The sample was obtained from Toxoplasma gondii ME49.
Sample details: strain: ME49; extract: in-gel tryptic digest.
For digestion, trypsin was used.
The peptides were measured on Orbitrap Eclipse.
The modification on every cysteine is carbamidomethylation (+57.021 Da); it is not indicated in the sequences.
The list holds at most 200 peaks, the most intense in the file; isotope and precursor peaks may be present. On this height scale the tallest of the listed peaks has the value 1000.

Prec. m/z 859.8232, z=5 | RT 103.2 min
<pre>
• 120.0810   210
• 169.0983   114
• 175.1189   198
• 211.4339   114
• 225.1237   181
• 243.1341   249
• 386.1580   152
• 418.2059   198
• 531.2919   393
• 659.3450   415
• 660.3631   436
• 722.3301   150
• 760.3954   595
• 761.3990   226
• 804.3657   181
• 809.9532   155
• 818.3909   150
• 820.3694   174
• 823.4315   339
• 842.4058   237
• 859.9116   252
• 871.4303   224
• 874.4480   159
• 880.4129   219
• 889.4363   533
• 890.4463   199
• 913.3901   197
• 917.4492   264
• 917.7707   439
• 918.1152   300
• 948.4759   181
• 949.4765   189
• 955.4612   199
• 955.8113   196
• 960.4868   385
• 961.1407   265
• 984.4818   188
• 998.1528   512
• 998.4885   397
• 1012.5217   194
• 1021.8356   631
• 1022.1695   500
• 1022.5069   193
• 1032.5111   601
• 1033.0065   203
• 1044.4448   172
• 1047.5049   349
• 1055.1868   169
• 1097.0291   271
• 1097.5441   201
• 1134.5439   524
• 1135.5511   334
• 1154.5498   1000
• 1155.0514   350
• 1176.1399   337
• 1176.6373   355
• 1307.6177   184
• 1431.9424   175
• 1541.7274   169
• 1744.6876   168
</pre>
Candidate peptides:
#1 DAQEHANFM[Oxidation]QQQLNDMKLDHLLLLQAVSSAETQLNER (weak, 55%)
#2 DAQEHANFMQQQLNDM[Oxidation]KLDHLLLLQAVSSAETQLNER (very weak, 35%)
Protein's organism: Toxoplasma gondii
Measured neutral mass: 4294.080 Da
Peak identities for the first candidate:
- immonium F, 120.0810
- y(1), 175.1189
- y(3), 418.2059
- y(4), 531.2919
- y(5), 659.3450
- y(6), 760.3954
- y(6) isotope, 761.3990
- b(20)^3+, 804.3657
- y(7)-H2O, 871.4303
- y(7), 889.4363
- y(7) isotope, 890.4463
- b(8), 913.3901
- b(23)^3+, 917.4492
- y(8), 960.4868
- y(9), 1047.5049
- y(10), 1134.5439
- y(10) isotope, 1135.5511